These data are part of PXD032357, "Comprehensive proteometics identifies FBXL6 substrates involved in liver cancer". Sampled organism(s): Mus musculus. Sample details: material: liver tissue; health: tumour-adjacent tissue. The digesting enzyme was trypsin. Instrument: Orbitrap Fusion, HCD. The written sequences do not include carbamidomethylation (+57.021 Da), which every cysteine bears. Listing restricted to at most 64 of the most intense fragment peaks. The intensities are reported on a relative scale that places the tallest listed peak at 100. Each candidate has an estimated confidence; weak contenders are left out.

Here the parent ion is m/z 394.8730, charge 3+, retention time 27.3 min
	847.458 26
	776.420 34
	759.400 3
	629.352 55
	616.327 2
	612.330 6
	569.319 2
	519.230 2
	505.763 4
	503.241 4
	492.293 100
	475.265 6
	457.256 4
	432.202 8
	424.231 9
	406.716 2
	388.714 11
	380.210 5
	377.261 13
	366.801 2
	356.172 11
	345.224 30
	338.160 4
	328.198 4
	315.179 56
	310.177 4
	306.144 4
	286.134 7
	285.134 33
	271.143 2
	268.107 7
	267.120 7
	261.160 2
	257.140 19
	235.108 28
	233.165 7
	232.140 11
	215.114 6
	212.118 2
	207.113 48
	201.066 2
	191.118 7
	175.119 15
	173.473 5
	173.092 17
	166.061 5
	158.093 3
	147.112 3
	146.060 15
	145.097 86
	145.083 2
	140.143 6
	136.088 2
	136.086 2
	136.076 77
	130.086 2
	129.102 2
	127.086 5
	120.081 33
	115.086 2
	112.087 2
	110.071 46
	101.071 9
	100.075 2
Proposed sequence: TAYAFHFLGR (0.99)
Chemical formula: C57H79N15O13
Calculated mass: 1181.5982 Da
Explained intensity: 85%
Measured neutral mass: 1181.597 Da
Specificity: one end was not made by the enzyme
Residues the ladder does not order: T1-A2
Assigned peaks: Imm-H at 110.071 | Imm-R-NH3 at 112.087 | Imm-F at 120.081 | Imm-Y at 136.076 | a2 at 145.097 | y1-NH3 at 158.093 | b2 at 173.092 | y1 at 175.119 | internal AY-CO at 207.113 | y2-NH3 at 215.114 | y2 at 232.140 | internal FL-CO at 233.165 | internal AY at 235.108 | internal FH-CO at 257.140 | internal FL at 261.160 | internal FH at 285.134 | internal AYA at 306.144 | y5^2 at 315.179 | y3-NH3 at 328.198 | y3 at 345.224 | internal AFH at 356.172 | y6^2 at 388.714 | y7^2 at 424.231 | internal FHF at 432.202 | y4-NH3 at 475.265 | y4 at 492.293 | internal AFHF at 503.241 | y8^2 at 505.763 | y5-NH3 at 612.330 | y5 at 629.352 | y6-NH3 at 759.400 | y6 at 776.420 | y7 at 847.458